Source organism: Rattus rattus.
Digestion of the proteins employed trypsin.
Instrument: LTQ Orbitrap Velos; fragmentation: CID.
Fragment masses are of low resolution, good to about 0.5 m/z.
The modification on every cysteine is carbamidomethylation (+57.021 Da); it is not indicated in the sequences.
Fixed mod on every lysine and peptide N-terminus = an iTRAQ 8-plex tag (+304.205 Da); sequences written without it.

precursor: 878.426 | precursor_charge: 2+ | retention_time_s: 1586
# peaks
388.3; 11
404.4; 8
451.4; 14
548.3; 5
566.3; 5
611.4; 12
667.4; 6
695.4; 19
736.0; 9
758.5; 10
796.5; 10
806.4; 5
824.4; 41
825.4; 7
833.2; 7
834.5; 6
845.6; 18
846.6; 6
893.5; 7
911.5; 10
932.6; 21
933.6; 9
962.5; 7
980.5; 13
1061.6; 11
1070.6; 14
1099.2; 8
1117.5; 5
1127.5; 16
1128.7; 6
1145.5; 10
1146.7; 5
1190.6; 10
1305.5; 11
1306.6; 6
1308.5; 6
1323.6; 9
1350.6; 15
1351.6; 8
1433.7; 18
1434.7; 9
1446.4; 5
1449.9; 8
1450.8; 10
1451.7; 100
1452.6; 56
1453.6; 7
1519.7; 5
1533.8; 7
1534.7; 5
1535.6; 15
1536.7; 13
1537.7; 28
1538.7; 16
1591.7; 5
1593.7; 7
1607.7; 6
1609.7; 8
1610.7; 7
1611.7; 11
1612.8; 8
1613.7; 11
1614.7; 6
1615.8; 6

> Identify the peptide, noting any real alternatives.
TCEESSFCK (99%)

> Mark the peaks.
| m/z | ion |
|---|---|
| 451.4 | y1+ |
| 548.3 | b2-H2O+ |
| 566.3 | b2+ |
| 611.4 | y2+ |
| 667.4 | a3+ |
| 695.4 | b3+ |
| 758.5 | y3+ |
| 806.4 | b4-H2O+ |
| 824.4 | b4+ |
| 825.4 | b4+ isotope |
| 845.6 | y4+ |
| 846.6 | y4+ isotope |
| 893.5 | b5-H2O+ |
| 911.5 | b5+ |
| 932.6 | y5+ |
| 933.6 | y5+ isotope |
| 980.5 | b6-H2O+ |
| 1061.6 | y6+ |
| 1117.5 | a7+ |
| 1127.5 | b7-H2O+ |
| 1145.5 | b7+ |
| 1146.7 | b7+ isotope |
| 1190.6 | y7+ |
| 1305.5 | b8+ |
| 1306.6 | b8+ isotope |
| 1350.6 | y8+ |
| 1351.6 | y8+ isotope |

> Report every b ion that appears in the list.
b2, b3, b4, b5, b7 and b8.

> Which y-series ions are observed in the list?
y1, y2, y3, y4, y5, y6, y7 and y8.

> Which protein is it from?
Glucosidase II alpha subunit (Ganab, D3ZAN3, Rattus norvegicus), residues 40 to 48.